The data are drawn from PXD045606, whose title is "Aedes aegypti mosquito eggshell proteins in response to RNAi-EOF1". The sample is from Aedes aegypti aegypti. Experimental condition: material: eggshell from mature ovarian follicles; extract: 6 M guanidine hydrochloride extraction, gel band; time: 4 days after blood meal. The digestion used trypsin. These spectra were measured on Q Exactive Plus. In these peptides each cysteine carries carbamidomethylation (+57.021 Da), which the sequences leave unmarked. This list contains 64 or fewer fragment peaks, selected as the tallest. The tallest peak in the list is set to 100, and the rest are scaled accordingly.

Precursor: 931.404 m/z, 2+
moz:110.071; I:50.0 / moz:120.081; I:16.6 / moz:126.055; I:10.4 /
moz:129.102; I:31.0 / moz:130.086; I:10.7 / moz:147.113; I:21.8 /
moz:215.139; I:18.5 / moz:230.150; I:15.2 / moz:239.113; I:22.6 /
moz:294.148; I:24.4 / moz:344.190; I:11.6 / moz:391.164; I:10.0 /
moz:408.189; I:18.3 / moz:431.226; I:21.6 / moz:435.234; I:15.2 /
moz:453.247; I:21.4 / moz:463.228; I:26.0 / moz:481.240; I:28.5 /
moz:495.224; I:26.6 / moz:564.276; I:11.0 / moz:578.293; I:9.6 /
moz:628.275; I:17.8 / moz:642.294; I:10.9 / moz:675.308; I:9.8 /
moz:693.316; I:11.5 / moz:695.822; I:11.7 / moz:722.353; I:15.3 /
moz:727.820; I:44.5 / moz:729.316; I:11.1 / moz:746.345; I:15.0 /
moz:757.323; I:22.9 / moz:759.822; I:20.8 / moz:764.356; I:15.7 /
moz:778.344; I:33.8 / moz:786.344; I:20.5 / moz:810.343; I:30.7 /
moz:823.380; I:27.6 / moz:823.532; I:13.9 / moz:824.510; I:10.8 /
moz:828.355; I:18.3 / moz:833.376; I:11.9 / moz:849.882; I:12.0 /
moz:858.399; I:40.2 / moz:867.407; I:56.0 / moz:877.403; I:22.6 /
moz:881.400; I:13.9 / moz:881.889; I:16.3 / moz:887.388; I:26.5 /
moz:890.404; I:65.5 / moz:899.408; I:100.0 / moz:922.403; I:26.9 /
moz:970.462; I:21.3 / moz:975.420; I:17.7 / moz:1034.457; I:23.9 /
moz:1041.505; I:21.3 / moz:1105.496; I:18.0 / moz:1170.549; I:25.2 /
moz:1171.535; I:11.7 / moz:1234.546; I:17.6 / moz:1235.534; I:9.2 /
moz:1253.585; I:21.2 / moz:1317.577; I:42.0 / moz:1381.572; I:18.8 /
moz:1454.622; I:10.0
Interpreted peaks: {"y1 +K": 147.113, "y2 +M[Oxidation]": 294.148, "y3 +N": 408.189, "y4 +S": 495.224, "y5 +F": 642.294, "y6 +S": 729.316, "y7 +G": 786.344, "y8 +T": 887.388, "y9 +F": 1034.457, "y10 +A": 1105.496, "y11 +E": 1234.546, "y12 +M[Oxidation]": 1381.572, "y13^2+ +H": 759.822, "y14^2+ +T": 810.343, "b4": 481.240, "b5 +M[Oxidation]": 628.275, "b6 +E": 757.323, "b7 +A": 828.355, "b8 +F": 975.420, "b13": 1454.622, "b13^2+": 727.820, "y1-H2O": 129.102, "y1-NH3": 130.086, "y2-CH4SO": 230.150, "y3-CH4SO": 344.190, "y3-NH3": 391.164, "y4-CH4SO": 431.226, "y5-CH4SO": 578.293, "y9-CH4SO": 970.462, "y10-CH4SO": 1041.505, "y12-CH4SO": 1317.577, "y14-CH4SO^2+": 778.344, "b4-H2O": 463.228, "b5-CH4SO": 564.276, "b6-CH4SO": 693.316, "b7-CH4SO": 764.356, "a2": 215.139, "a4": 453.247, "precursor-CH4SO^2+": 899.408, "precursor-H2O^2+": 922.403, "internal TH": 239.113, "H immonium": 110.071, "F immonium": 120.081}
First choice: EITHM[Oxidation]EAFTGSFSNM[Oxidation]K (prob. 99%)
PTMs: oxidation on M5 and oxidation on M15
Calculated mass: 1860.8022 Da
Share of listed intensity explained: 70%
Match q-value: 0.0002
Measured neutral mass: 1860.793 Da